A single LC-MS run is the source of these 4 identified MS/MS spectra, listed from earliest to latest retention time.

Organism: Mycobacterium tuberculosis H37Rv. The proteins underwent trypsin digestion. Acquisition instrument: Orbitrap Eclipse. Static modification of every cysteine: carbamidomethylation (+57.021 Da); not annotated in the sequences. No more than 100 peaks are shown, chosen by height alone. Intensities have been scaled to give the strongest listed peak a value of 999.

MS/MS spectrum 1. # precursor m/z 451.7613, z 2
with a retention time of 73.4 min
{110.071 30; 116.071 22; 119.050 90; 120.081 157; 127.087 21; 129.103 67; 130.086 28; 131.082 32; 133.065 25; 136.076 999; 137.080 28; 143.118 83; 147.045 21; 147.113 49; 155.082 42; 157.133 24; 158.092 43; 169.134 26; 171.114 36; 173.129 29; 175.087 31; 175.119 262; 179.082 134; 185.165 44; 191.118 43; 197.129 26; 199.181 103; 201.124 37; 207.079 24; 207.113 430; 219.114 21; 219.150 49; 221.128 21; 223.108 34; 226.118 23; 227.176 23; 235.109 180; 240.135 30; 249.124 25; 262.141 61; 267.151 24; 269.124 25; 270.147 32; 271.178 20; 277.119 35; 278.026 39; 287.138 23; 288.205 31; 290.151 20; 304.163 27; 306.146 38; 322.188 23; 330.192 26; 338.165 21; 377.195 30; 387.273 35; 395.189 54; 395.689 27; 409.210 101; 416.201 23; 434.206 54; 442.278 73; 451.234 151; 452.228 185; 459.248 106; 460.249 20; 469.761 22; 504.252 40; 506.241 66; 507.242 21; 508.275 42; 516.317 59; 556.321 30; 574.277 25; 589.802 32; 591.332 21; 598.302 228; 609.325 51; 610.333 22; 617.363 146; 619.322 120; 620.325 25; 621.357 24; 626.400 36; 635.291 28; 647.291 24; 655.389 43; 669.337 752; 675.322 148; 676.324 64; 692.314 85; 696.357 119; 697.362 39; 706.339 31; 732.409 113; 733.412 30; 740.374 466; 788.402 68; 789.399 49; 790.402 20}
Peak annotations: 175.119 y(1) +R, 377.195 y(3) +AM, 506.241 y(4) +E, 619.322 y(5) +L, 732.409 y(6) +I, 171.114 b(2) +AV, 158.092 y(1)-NH3, 143.118 a(2), 507.242 y(4)+i, 620.325 y(5)+i, 733.412 y(6)+i
Putative peptide: AVILEAMR (probable, 90%)
Molecular formula: C39H71N11O11S
Precursor mass error: +2.8 ppm
Cleavages seen: 5 of 7
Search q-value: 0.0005
Neutral mass: 901.508 Da
Another precursor seems to contribute: YAAFFER [z=2] - 235.109 b(2), 304.163 y(2), 306.146 b(3), 451.234 y(3), 598.302 y(4), 669.337 y(5), 740.374 y(6)

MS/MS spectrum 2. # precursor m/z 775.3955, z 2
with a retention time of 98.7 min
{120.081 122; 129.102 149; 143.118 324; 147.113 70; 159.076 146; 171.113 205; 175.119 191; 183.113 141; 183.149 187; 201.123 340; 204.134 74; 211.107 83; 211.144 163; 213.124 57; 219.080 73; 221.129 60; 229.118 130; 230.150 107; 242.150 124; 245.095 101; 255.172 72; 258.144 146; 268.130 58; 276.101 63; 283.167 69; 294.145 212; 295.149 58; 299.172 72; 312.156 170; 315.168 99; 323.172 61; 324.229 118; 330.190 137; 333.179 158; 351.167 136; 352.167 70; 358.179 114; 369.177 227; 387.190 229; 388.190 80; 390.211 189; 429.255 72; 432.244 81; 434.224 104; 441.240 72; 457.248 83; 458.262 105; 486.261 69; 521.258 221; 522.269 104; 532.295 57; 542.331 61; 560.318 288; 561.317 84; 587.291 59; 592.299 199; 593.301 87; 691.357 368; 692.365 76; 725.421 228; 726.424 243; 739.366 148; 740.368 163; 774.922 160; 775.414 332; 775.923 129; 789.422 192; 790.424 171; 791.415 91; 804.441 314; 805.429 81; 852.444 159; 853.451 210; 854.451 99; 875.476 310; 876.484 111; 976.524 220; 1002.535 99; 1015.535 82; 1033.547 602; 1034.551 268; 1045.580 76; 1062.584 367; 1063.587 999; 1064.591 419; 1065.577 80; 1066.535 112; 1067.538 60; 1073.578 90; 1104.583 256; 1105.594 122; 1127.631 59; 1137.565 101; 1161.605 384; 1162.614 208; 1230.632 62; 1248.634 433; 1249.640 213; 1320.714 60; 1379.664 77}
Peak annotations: 175.119 y(1) +R, 390.211 y(4) +GSA, 560.318 y(6) +GI, 691.357 y(7) +M, 804.441 y(8) +L, 875.476 y(9) +A, 976.524 y(10) +T, 1033.547 y(11) +G, 1104.583 y(12) +A, 1161.605 y(13) +G, 1248.634 y(14) +S, 171.113 b(2) +GI, 1015.535 y(11)-H2O, 1230.632 y(14)-H2O, 143.118 a(2), 258.144 internal-IGS, 276.101 internal-MSG, 315.168 internal-GIGS, 561.317 y(6)+i, 692.365 y(7)+i, 876.484 y(9)+i, 1034.551 y(11)+i, 1105.594 y(12)+i, 1162.614 y(13)+i, 1249.640 y(14)+i
Putative peptide: GIMSGAGTALMGIGSAR (confident, 99%)
Molecular formula: C63H112N20O21S2
Precursor mass error: +0.8 ppm
Cleavages seen: 12 of 16
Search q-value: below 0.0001
Neutral mass: 1548.776 Da
Another precursor seems to contribute: EVTGVPILFASTGEK [z=2] - 147.113 y(1), 229.118 b(2), 333.179 y(3), 387.190 b(4), 434.224 y(4), 521.258 y(5), 739.366 y(7), 852.444 y(8), 1062.584 y(10)

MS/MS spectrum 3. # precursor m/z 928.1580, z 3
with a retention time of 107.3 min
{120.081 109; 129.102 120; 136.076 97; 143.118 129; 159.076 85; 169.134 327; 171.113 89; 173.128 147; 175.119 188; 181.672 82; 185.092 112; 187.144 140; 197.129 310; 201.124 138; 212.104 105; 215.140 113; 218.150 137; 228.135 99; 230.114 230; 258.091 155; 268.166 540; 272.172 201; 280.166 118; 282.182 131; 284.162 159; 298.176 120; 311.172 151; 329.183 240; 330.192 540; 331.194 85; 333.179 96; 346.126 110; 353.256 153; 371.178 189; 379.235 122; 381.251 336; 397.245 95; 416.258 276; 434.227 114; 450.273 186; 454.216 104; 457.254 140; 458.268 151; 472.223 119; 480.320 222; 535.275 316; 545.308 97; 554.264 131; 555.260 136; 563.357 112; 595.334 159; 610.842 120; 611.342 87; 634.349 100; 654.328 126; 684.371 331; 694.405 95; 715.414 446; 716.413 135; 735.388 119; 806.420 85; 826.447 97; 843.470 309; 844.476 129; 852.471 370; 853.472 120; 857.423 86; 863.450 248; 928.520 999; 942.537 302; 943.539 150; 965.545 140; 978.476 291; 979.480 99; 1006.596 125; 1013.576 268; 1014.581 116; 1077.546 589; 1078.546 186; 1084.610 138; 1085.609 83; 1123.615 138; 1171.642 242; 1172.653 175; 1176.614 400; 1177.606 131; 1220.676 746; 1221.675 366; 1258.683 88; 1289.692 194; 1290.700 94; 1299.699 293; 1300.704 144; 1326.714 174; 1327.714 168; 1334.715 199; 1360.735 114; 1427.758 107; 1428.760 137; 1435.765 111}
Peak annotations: 175.119 y(1) +R, 416.258 y(4) +AGI, 545.308 y(5) +E, 715.414 y(7) +GI, 843.470 y(8) +Q, 942.537 y(9) +V, 1013.576 y(10) +A, 1084.610 y(11) +A, 1171.642 y(12) +S, 1299.699 y(14) +GA, 1427.758 y(15) +Q, 159.076 b(2) +SA, 230.114 b(3) +A, 329.183 b(4) +V, 684.371 b(8), 826.447 y(8)-NH3, 212.104 b(3)-H2O, 311.172 b(4)-H2O, 554.264 b(7)-NH3, 228.135 internal-VAG, 371.178 internal-IPC, 472.223 internal-PCIT, 716.413 y(7)+i, 844.476 y(8)+i, 943.539 y(9)+i, 1014.581 y(10)+i, 1085.609 y(11)+i, 1172.653 y(12)+i, 1300.704 y(14)+i, 1428.760 y(15)+i
Putative peptide: SAAVAGNIPCITTVQGASAAVQGIEAGIR (confident, 99%)
Molecular formula: C117H200N36O40S
Precursor mass error: +2.8 ppm
Cleavages seen: 15 of 28
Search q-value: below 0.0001
Neutral mass: 2781.452 Da
Another precursor seems to contribute: VSLPVALVVDGATVTTDAK [z=2] - 218.150 y(2), 333.179 y(3), 397.245 b(4), 434.227 y(4), 535.275 y(5), 735.388 y(7), 863.450 y(9), 978.476 y(10), 1077.546 y(11), 1176.614 y(12), 1289.692 y(13), 1360.735 y(14)

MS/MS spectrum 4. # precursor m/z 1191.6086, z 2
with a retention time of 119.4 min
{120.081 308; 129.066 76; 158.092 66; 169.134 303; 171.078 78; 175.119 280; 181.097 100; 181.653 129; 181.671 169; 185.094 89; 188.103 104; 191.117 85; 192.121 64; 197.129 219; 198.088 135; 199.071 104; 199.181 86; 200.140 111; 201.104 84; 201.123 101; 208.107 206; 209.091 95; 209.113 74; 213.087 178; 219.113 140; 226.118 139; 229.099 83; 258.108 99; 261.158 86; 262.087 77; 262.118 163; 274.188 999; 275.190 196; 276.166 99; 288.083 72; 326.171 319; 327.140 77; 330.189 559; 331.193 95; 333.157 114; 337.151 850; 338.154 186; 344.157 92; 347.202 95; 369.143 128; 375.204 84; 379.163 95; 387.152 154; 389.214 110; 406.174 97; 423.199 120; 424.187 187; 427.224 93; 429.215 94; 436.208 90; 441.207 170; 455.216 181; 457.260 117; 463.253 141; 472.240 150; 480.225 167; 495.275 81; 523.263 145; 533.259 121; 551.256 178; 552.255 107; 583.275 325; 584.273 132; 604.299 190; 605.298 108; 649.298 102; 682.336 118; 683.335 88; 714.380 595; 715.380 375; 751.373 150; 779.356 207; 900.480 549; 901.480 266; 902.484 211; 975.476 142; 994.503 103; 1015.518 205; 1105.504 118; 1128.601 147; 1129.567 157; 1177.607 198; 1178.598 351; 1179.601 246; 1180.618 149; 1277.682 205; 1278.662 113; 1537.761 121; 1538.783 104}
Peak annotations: 175.119 y(1) +R, 276.166 y(2) +T, 347.202 y(3) +A, 533.259 y(5) +GE, 604.299 y(6) +A, 751.373 y(7) +F, 1177.607 y(11), 219.113 b(2) +FA, 480.225 b(4) +FN, 158.092 y(1)-NH3, 975.476 y(9)-NH3, 201.104 b(2)-H2O, 191.117 a(2), 120.081 imm F, 605.298 y(6)+i
Putative peptide: FAFNLLDDGLVGQQLFAGEATR (probable, 90%)
Molecular formula: C108H164N28O33
Precursor mass error: +0.5 ppm
Cleavages seen: 9 of 21
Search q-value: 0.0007
Neutral mass: 2381.203 Da
Another precursor seems to contribute: QPQSQPMPVEEQVVSIFLGTGGHLDSVPVEDVR [z=3] - 226.118 b(2), 274.188 y(2), 389.214 y(3), 441.207 b(4), 714.380 y(6), 900.480 y(8), 1537.761 y(15)